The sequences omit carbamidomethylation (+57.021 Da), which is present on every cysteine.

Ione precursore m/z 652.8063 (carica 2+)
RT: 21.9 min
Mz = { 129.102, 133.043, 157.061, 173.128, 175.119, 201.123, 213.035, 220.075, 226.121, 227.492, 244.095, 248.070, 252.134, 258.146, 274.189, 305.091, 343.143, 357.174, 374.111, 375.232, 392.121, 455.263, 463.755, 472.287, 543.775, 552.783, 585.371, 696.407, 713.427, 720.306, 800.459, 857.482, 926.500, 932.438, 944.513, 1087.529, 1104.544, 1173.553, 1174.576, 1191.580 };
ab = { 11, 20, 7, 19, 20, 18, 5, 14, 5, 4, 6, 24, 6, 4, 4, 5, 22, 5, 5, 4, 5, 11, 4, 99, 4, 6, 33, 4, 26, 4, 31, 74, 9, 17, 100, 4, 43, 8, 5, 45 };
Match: CSSGGASLAAGPGGR
Confidence in the match: 70%
Competing matches: MSANPQWDISR 5%; none of these 25%
More than one peptide fits the precursor and some of the fragments.
Neutral mass: 1303.598 Da
Peak labels, assuming the first: 175.12 y1; 248.07 b2; 392.12 b4; 720.31 b8; 374.11 b4-H2O; 133.04 a1; 220.08 a2

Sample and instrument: The sample derives from Bos taurus. Conditions of this sample: strain: Holstein; material: rumen epithelium. The enzyme used for digestion was trypsin. Spectra were recorded on Q Exactive HF using HCD fragmentation.